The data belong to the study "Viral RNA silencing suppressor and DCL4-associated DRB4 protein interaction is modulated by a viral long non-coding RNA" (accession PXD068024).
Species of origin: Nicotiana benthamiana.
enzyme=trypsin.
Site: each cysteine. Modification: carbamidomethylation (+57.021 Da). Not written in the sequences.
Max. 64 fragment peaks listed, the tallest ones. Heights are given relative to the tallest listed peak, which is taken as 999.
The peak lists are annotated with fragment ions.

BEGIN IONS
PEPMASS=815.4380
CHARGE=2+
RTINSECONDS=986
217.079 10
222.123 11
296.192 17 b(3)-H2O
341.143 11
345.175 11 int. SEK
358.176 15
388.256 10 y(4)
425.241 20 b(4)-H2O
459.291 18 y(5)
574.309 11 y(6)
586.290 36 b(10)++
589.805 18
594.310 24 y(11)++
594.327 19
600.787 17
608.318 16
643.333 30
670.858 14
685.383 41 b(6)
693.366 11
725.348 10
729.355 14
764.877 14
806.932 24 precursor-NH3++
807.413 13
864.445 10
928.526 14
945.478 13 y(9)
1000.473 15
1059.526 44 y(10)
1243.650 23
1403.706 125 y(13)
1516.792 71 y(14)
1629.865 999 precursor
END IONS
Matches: {"LLSEKNELEDAAVAK": "99%"}
Modified residues: none | Calculated mass: 1628.8621 Da | Error: -0.4 ppm | Share of listed intensity explained: 84% | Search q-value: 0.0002 | Protein match: Carbonic anhydrase (LOC104249330, A0A1U7YXZ6)